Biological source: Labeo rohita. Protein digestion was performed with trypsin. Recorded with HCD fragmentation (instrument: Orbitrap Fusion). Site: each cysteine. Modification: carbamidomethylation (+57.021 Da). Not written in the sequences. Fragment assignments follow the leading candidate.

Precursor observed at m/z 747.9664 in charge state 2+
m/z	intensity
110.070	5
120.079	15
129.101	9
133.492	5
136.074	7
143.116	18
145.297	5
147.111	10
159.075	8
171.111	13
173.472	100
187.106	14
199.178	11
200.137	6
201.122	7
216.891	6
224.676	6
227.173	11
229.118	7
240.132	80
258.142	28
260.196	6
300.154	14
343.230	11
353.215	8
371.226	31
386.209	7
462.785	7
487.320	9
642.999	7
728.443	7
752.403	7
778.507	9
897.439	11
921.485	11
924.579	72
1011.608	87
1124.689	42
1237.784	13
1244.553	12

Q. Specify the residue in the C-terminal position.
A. K, lysine.

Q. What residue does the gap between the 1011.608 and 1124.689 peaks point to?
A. The match is leucine or isoleucine (L/I): gap 113.081, residue mass 113.084.

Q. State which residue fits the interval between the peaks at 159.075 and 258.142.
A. A difference of 99.067 is observed; it matches valine (V), residue mass 99.068.

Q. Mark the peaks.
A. 1011.608 y9; 240.132 b3-18; 924.579 y8; 1124.689 y10; 371.226 b4; 258.142 b3; 187.106 int SV; 1237.784 y11; 199.178 int LL-28; 227.173 int LL; 343.230 a4; 147.111 y1; 487.320 y4; 129.101 y1-18; 353.215 b4-18; 159.075 b2; 201.122 int LS; 260.196 y2

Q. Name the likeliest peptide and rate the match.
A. ASVLLSPVQLNLLK
Estimated confidence: confident, 99%
Alternative assignments: none

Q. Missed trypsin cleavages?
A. No.